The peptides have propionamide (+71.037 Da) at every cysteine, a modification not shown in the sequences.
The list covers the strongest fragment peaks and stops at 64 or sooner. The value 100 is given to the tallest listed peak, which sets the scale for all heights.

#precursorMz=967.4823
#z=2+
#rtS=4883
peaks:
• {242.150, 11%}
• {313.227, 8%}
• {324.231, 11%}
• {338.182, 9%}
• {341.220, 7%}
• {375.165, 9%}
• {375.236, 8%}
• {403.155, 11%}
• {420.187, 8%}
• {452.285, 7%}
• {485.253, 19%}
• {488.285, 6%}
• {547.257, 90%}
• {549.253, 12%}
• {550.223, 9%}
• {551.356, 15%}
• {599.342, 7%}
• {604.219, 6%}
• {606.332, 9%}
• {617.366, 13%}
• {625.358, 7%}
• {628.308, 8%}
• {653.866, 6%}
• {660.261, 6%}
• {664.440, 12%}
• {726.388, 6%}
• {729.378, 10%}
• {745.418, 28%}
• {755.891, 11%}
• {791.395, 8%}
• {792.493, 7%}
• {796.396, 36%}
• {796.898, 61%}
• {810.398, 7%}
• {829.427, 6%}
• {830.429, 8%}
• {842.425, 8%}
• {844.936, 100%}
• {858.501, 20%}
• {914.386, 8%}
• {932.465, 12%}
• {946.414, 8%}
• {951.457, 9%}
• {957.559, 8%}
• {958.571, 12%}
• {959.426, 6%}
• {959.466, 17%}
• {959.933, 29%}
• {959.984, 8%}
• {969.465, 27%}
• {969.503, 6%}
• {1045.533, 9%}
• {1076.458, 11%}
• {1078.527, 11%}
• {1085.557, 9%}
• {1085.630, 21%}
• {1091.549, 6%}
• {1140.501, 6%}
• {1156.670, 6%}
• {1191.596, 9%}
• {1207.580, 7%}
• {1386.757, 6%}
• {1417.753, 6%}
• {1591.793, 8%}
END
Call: none found

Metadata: organism=Homo sapiens. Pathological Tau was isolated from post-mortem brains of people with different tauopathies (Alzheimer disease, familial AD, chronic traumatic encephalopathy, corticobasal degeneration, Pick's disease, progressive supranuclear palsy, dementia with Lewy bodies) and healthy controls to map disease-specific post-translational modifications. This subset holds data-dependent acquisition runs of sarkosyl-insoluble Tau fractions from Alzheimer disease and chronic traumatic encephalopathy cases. The sample: material: cerebral cortex; clinical group: Alzheimer disease; extract: sarkosyl-insoluble fraction. Proteolysis was carried out with trypsin. Run on timsTOF Pro.